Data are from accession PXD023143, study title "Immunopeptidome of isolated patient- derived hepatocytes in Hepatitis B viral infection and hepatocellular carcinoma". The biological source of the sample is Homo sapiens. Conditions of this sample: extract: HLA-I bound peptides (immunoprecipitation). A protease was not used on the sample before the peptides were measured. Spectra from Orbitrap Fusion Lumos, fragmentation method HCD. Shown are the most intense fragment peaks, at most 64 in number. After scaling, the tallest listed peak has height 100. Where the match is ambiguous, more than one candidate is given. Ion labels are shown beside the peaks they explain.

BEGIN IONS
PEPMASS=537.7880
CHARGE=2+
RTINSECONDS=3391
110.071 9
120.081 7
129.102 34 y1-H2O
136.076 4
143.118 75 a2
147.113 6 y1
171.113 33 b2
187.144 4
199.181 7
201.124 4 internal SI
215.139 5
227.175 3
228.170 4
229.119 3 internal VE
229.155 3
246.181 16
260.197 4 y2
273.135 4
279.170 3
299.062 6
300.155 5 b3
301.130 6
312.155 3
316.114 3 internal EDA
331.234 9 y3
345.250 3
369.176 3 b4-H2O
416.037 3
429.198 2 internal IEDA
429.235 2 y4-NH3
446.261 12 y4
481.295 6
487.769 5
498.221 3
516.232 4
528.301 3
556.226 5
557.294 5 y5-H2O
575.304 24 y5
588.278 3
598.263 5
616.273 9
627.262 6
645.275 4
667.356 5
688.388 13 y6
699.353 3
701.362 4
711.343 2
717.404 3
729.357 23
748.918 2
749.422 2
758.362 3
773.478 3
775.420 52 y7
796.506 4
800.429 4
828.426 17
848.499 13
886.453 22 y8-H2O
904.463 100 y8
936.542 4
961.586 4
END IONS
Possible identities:
  AVESIEDALK - 0.99
Modified residues: none | Molecular formula: C46H79N11O18 | Monoisotopic mass: 1073.5605 Da | Error: +0.9 ppm | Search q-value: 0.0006 | Protein: Carbamoyl-phosphate synthase [ammonia], mitochondrial (CPS1, P31327) | Residues: 566-575 | Stretches of unproven order: A1-V2
Probably mixed in: HYDSLLVKV, charge 2, m/z 537.30; its peaks: y2 at 246.181 | b2 at 301.130 | y3 at 345.250 | b5 at 616.273 | b6 at 729.357 | y7 at 773.478 | b7 at 828.426 | y8 at 936.542